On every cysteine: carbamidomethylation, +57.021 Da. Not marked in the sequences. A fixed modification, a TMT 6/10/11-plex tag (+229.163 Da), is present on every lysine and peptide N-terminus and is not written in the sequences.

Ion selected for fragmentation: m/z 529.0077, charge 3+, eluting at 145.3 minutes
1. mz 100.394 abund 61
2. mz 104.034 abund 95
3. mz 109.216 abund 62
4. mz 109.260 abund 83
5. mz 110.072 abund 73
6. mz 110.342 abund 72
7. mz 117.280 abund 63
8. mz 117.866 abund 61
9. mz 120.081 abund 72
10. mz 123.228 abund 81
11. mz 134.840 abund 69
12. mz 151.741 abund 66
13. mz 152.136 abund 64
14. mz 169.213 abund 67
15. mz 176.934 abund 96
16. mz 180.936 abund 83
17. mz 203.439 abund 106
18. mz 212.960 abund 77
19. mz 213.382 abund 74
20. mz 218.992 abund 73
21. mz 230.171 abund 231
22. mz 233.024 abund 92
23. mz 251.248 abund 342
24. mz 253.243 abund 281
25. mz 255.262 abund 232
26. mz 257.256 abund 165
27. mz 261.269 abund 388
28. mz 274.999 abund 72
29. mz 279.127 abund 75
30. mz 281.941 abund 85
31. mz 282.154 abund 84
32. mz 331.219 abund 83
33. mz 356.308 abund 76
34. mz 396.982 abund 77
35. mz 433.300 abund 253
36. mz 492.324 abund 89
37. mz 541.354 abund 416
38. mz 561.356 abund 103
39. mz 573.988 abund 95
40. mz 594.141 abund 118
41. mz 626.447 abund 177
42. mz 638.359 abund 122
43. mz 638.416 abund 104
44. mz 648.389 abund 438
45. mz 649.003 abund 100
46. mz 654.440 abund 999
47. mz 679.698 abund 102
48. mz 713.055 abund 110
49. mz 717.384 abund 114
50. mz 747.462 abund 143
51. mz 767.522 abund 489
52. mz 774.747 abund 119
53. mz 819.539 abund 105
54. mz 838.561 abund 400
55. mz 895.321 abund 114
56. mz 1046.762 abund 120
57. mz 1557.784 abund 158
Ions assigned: 230.171 is whole tag, 331.219 is b1, 433.300 is y2, 541.354 is b3, 561.356 is y3, 626.447 is a4, 648.389 is y4, 654.440 is b4, 747.462 is y5, 767.522 is b5, 838.561 is b6
Top candidate: TPLILAVSQGK
Assignment confidence: 99%
Close rivals: none
PTMs: only the fixed ones
Molecular formula: C67[13C]8H131N15[15N]2O19
Monoisotopic mass: 1584.0016 Da
Precursor neutral mass: 1584.001 Da
Residues the ladder does not order: P2-L3, G10-K11

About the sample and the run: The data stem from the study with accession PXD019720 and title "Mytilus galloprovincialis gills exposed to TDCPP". Organism of origin: Mytilus galloprovincialis. Sample details: run type: fraction series; material: gills; mixed conditions: control, solvent control (acetone) and TDCPP 10 µg/L at 7 and 28 days; extract: high pH reversed-phase peptide fraction; fraction: fraction 8. Protein digestion was performed with trypsin. Which instrument? LTQ Orbitrap Elite.